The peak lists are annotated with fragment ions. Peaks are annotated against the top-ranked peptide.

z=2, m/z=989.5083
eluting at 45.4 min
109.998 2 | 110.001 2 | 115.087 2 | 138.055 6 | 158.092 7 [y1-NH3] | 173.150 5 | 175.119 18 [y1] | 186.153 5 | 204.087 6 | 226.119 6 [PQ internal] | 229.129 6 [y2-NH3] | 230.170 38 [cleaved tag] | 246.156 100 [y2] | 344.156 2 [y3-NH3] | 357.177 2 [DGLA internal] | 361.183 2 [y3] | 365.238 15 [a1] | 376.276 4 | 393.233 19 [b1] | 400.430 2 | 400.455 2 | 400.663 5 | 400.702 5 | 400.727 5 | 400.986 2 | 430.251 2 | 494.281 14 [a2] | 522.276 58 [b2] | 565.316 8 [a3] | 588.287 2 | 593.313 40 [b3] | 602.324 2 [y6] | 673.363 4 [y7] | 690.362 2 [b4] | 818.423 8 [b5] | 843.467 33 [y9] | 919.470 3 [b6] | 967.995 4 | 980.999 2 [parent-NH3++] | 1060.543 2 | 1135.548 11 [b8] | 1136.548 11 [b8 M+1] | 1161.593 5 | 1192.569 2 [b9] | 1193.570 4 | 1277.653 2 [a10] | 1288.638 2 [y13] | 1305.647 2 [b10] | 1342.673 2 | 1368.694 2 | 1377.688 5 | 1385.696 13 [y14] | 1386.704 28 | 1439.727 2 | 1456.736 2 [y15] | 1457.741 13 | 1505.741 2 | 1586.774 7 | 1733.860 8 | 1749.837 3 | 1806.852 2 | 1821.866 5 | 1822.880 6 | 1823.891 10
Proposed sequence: (tmt)-YEAPQTTDGLAGALDAR
Assignment confidence: 99%
Modifications: a TMT 6/10/11-plex tag on the N-terminus
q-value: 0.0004
Source protein: Target of myb1 homolog (Chicken), isoform CRA_a (Tom1, A6JY95)
Species: Rattus norvegicus
Measured neutral mass: 1977.002 Da
Stretches of unproven order: T7-D8, G12-L14

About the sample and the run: Source species: Rattus norvegicus. The digestion used trypsin. Spectra from Q Exactive, fragmentation method HCD.